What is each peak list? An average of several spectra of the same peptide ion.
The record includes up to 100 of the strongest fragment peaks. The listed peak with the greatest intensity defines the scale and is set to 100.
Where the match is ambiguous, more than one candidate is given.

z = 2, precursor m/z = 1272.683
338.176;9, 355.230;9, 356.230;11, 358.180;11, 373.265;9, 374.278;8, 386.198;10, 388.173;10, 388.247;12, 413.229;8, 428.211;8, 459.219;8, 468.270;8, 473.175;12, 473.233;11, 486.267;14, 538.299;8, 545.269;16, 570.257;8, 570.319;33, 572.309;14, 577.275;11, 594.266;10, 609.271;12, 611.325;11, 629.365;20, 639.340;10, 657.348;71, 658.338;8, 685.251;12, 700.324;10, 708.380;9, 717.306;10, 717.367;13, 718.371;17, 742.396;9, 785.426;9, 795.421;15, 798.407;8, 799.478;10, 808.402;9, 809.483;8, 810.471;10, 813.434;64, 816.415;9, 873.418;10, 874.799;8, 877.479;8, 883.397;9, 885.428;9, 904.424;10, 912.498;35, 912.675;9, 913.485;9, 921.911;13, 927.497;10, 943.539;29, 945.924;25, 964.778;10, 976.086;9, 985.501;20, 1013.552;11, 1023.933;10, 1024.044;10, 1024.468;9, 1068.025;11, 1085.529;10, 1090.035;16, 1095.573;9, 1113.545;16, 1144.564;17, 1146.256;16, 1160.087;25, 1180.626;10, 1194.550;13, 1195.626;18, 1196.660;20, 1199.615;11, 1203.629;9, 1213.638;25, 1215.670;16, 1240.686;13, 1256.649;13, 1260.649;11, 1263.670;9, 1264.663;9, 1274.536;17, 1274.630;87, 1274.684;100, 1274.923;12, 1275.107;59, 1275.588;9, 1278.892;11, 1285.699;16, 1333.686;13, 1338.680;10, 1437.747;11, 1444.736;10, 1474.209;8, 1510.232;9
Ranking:
* LLQSGASGVVTSLAGMELLNDDLIK | confident
Mods: none; Explained intensity: 28%; Cleavages seen: 13 of 24; Order not fixed by the main ion series: L1-Q3, S4-A6, G8-V9, M16-E17, N20-D22, L23-K25
Peak annotations: 355.23 b3+, 373.27 y3+, 386.20 internal LQSG, 570.32 b6+, 639.34 b7-H2O+, 657.35 b7+, 700.32 y6-NH3+, 717.37 y6+, 795.42 b9-H2O+, 808.40 y15-NH3++, 813.43 b9+, 912.50 b10+, 943.54 y8+, 1013.55 b11+, 1095.57 y22++, 1195.63 b13-H2O+, 1196.66 b13-NH3+, 1203.63 y10+, 1213.64 b13+, 1260.65 y11+, 1263.67 precursor-H2O++, 1444.74 y13+

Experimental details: Organism of origin: Zea mays. Spectra were acquired by CID fragmentation.